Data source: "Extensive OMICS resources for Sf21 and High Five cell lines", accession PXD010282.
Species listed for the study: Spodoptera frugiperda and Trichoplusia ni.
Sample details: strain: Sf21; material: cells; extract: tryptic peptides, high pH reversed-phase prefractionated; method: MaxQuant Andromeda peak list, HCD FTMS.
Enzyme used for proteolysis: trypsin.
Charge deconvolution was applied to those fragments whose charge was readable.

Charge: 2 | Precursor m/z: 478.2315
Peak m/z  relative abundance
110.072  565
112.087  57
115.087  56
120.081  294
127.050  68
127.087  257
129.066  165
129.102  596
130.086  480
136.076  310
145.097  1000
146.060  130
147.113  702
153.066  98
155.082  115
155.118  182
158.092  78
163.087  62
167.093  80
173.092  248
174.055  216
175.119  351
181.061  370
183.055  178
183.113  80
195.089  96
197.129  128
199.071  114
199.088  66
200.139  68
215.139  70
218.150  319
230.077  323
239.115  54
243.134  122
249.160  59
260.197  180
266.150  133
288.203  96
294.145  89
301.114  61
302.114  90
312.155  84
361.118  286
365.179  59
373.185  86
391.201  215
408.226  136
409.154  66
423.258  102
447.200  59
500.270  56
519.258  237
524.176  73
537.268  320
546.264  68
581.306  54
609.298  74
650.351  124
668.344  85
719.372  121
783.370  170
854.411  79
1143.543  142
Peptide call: TADNMYIK
Probability correct: 0.99
PTMs: none
Elemental formula: C41H66N10O14S
Monoisotopic mass: 954.4481 Da
Precursor error: +0.4 ppm
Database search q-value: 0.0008
Measured neutral mass: 954.448 Da
Order not shown by the fragments: N4-M5
Annotation: 129.102 y1-H2O, 130.086 y1-NH3, 136.076 immonium Y, 145.097 a2, 147.113 y1, 155.082 b2-H2O, 173.092 b2, 260.197 y2, 301.114 int(ADN), 361.118 int(DNM), 409.154 int(NMY), 423.258 y3, 668.344 y5, 783.370 y6, 854.411 y7